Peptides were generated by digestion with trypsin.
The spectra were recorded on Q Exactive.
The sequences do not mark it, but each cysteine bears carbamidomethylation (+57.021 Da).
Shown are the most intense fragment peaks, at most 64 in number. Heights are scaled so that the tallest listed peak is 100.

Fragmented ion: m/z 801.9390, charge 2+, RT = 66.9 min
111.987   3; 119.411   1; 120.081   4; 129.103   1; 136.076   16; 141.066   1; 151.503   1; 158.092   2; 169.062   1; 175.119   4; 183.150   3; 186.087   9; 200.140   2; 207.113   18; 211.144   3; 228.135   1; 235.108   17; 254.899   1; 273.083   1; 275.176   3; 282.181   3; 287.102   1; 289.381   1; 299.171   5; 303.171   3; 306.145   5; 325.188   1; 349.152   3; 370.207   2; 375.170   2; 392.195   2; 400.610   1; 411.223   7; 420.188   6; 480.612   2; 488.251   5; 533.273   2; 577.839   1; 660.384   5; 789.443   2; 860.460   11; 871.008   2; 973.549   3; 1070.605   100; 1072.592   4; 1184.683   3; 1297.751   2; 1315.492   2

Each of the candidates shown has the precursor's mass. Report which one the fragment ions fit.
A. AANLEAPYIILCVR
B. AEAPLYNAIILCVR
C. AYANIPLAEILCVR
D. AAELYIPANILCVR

C, which is AYANIPLAEILCVR. How many b and y ions match? 3 for A, 2 for B, 9 for C and 2 for D.

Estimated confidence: secure
Peak assignments:
ion	m/z
immonium Y	136.076
y1-NH3	158.092
y1	175.119
int IP-CO	183.150
int AN	186.087
int NI-CO	200.140
a2	207.113
int IP	211.144
int NI	228.135
b2	235.108
int PLA	282.181
int ANI	299.171
b3	306.145
int NIP	325.188
int YAN	349.152
a4	392.195
int PLAE	411.223
b4	420.188
b5	533.273
y5	660.384
y7	860.460
y8	973.549
y9	1070.605